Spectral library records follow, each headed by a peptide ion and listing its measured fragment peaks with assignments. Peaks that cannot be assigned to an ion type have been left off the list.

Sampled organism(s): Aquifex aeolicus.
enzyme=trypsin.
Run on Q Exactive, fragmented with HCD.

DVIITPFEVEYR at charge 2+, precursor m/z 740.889
175.119	7	y1
187.108	28	a2
199.180	10	internal-II-CO
215.102	53	b2
227.175	8	internal-II
300.191	2	a3
310.212	3	internal-IIT-H2O
328.187	51	b3
328.223	6	internal-IIT
338.181	10	y2
374.171	2	internal-PFE
441.271	9	b4
467.225	2	y3
470.231	13	y7 2+
520.756	9	y8 2+
542.319	6	b5
566.294	7	y4
568.291	2	y9-H2O 2+
695.339	5	y5
842.401	7	y6
922.426	3	y7-NH3
939.456	100	y7
1022.486	3	y8-H2O
1023.492	3	y8-H2O M+1
1040.503	71	y8
1135.574	2	y9-H2O
1153.587	48	y9
1266.670	7	y10
Reliability: high, 99%

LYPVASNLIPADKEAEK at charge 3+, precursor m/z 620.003
249.159	42	a2
268.165	8	internal-PVA
277.155	7	b2
284.124	30	internal-PAD
386.202	11	internal-ASNL
397.207	15	internal-IPAD
444.226	22	y8 2+
469.240	13	internal-PVASN
527.957	7	y15 3+
541.263	3	internal-PADKE
557.301	7	y10 2+
582.325	38	internal-PVASNL
604.332	7	y5
612.300	4	internal-PADKEA
693.372	8	y13 2+
790.400	3	y7
791.425	25	y15 2+
869.440	6	y8-H2O
887.445	100	y8
1000.528	10	y9
1113.614	3	y10
1314.684	4	y12
Reliability: high, 99%

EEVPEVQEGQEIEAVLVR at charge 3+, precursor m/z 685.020
175.119	33	y1
186.087	19	internal-GQ
197.128	8	internal-VP
199.108	14	internal-PE-CO
215.139	11	internal-EI-CO
227.102	62	internal-PE
228.134	9	internal-VQ
231.097	24	a2
241.081	42	b2-H2O
243.134	12	internal-EI
258.108	16	internal-QE
259.092	99	b2
274.187	26	y2
297.119	9	internal-QEG-H2O
315.129	19	internal-QEG
326.170	49	internal-EVP
340.150	22	b3-H2O
358.160	32	b3
387.271	57	y3
454.229	36	internal-PEVQ
486.339	40	y4
519.798	9	y9-H2O 2+
557.376	99	y5
566.246	11	b5-H2O
583.272	33	internal-PEVQE
584.259	33	b5
640.292	13	internal-PEVQEG
676.860	13	y12-H2O 2+
683.324	24	b6
799.502	100	y7
811.379	12	b7
839.444	7	y15-H2O 2+
839.937	12	y15-NH3 2+
848.447	25	y15 2+
910.534	11	y8-H2O
928.544	71	y8
940.420	8	b8
997.446	8	b9
1056.608	14	y9
1096.600	8	y10-NH3
1113.624	46	y10
1125.503	7	b10
1242.666	30	y11
1254.550	16	b11
1370.726	12	y12
1469.805	7	y13
Reliability: high, 99%